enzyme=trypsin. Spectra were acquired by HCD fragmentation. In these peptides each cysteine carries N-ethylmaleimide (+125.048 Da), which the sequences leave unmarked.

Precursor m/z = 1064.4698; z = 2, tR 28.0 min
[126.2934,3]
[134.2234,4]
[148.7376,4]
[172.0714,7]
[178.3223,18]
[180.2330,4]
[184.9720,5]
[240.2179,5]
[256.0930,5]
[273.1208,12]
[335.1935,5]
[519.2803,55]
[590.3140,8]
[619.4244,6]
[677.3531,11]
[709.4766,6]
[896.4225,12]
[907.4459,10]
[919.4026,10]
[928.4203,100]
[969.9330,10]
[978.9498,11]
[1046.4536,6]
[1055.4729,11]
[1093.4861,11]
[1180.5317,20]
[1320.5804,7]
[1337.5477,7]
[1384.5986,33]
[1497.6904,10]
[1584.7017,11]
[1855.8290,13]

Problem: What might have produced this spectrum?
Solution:
  NGTPSSSLGM[Oxidation]SGETESAPSTSK [near certain]

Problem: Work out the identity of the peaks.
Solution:
b2: 172.0714
b3-NH3: 256.0930
b3: 273.1208
y3: 335.1935
y5: 519.2803
y6: 590.3140
y7: 677.3531
y19-CH4SO²⁺: 896.4225
y9: 907.4459
y19-H2O²⁺: 919.4026
y19²⁺: 928.4203
y20-H2O²⁺: 969.9330
y20²⁺: 978.9498
prec-H2O²⁺: 1055.4729
y11: 1093.4861
y12: 1180.5317
y14: 1384.5986
y15: 1497.6904
y16: 1584.7017
y19: 1855.8290

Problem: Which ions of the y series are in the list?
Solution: y3, y5, y6, y7, y9, y11, y12, y14, y15, y16, y19 and y20.

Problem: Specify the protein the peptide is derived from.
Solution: [histone H3]-trimethyl-L-lysine(4) demethylase (FGENESH: predicted gene_7.265, A0A0K3CE53, Rhodotorula toruloides), residues 36 to 57.

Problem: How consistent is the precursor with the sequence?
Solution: Theoretical m/z = 1064.4710, thus error = -1.1 ppm.

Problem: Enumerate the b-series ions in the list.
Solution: b2 and b3.